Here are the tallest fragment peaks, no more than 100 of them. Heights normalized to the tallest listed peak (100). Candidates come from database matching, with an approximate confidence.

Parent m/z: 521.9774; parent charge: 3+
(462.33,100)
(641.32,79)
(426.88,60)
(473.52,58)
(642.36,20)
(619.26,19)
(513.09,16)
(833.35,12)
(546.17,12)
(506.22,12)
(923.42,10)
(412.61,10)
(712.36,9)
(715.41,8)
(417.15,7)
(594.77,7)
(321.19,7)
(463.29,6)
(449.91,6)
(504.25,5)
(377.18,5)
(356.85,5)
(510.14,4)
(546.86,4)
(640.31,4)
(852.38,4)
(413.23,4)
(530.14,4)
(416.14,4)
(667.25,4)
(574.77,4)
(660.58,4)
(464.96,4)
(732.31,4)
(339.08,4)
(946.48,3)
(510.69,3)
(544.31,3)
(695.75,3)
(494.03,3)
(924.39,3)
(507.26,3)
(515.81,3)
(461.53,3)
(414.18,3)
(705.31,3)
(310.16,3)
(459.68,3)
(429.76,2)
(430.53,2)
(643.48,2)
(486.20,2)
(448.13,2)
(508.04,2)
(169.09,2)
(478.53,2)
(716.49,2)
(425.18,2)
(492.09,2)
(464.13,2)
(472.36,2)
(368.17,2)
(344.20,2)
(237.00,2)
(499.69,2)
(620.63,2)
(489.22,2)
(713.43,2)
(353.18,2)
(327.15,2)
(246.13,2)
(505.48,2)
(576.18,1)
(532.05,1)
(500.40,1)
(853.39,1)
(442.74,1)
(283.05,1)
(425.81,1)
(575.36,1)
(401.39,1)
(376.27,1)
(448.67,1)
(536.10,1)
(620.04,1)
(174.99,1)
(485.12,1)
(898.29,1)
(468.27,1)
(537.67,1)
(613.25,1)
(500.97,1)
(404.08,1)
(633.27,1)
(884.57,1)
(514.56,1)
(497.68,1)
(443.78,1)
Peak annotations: y2 +PK[TMT6plex] = 473.52, y3 +A = 544.31, y4 +P = 641.32, y4^2+ = 321.19, y5 +A = 712.36, y5^2+ = 356.85, y8^2+ +LWH = 574.77, b2 +[TMT6plex]-AD = 416.14, b4 +LW = 715.41, b5 +H = 852.38, b5^2+ = 426.88, b6 +A = 923.42, b6^2+ = 462.33, b7^2+ +P = 510.69, b8^2+ +A = 546.17, b9^2+ +P = 594.77, y4 isotope = 642.36, y5 isotope = 713.43, b4 isotope = 716.49, b5 isotope = 853.39, b6 isotope = 924.39
Interpretation: [TMT6plex]-ADLWHAPAPK[TMT6plex] (prob. 0.99)
Modifications: a TMT 6/10/11-plex tag on the N-terminus and a TMT 6/10/11-plex tag on K10; Formula: C68[13C]8H116N16[15N]2O17; Calculated monoisotopic mass: 1562.8975 Da; Mass error: +8.2 ppm; Matched intensity: 62%; Bond coverage: 7 of 9; Neutral mass: 1562.910 Da; Stretches of unproven order: A1-D2, L3-W4

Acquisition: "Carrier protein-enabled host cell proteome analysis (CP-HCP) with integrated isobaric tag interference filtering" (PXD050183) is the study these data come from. Sample organism: Escherichia coli. Conditions of this sample: strain: DH5-alpha; material: cell lysate digest; medium: LB broth. The protease here was trypsin. MS2 spectra: CID, acquired on Orbitrap Fusion. Fragment masses are of low resolution, good to about 0.5 m/z.